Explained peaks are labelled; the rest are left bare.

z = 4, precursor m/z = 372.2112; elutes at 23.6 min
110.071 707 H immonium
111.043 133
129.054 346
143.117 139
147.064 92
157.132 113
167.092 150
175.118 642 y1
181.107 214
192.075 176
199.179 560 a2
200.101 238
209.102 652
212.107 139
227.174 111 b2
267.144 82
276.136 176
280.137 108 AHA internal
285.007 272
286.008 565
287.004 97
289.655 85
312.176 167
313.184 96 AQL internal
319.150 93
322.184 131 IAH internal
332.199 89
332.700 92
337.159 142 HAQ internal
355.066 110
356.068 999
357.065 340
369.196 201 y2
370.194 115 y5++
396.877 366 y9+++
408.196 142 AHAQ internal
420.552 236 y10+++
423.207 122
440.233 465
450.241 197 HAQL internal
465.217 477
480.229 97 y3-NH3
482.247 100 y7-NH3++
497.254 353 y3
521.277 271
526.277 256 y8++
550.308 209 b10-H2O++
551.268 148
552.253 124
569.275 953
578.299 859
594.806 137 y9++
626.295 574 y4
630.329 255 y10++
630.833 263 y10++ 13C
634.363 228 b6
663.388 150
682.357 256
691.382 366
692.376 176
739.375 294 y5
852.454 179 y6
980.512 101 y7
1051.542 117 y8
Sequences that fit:
- IIAHAQLLEQH[+57.0215]R (prob. 50%)
- IIAHAQLLE[+57.0215]QHR (prob. 15%)
Observed mass: 1484.816 Da

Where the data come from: The sample comes from Homo sapiens. Experimental condition: strain: HepG2; material: cell lysate; genotype: stable expression of FLAG-tagged CAD; treatment: pull-down with bait FLAG-CAD; extract: anti-FLAG M2 affinity purification, on-bead tryptic digest. The proteins underwent trypsin digestion. MS2 spectra: HCD, acquired on Q Exactive.